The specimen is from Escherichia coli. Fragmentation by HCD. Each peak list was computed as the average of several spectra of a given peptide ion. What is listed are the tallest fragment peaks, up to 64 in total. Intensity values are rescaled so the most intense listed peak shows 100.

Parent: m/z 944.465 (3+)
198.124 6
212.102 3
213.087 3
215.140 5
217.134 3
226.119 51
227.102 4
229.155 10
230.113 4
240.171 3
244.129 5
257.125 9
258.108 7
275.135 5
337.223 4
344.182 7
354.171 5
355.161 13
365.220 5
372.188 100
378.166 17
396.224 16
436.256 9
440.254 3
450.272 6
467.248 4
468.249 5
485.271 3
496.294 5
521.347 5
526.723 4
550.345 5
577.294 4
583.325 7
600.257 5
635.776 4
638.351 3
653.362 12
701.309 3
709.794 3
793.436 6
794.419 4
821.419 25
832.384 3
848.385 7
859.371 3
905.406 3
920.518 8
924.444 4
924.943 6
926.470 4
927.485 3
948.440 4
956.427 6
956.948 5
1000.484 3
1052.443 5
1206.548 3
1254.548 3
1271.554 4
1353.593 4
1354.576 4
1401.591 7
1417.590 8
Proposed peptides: {"M[+15.9949]PLEDFVGM[+15.9949]FAM[+15.9949]PALNVPAVPAIPQQ": 0.90}
PTMs: oxidation on M1, oxidation on M9 and oxidation on M12; Formula: C128H199N29O37S3; Intensity explained: 46%; Backbone bonds with an ion: 9 of 25
Assigned peaks:
ion	m/z
y3	372.19
int(PALN)	396.22
y3-17	355.16
y6	653.36
int(PAVPA)	436.26
y2-18	257.13
y9	920.52
b12	1417.59
b7	848.39
y2-17	258.11
y4-17	468.25
int(PAVP)	365.22
y2	275.14
b9	1052.44
y3-18	354.17
b12-64	1353.59
b12-64 M+1	1354.58
b8	905.41
y4	485.27
b11-64	1206.55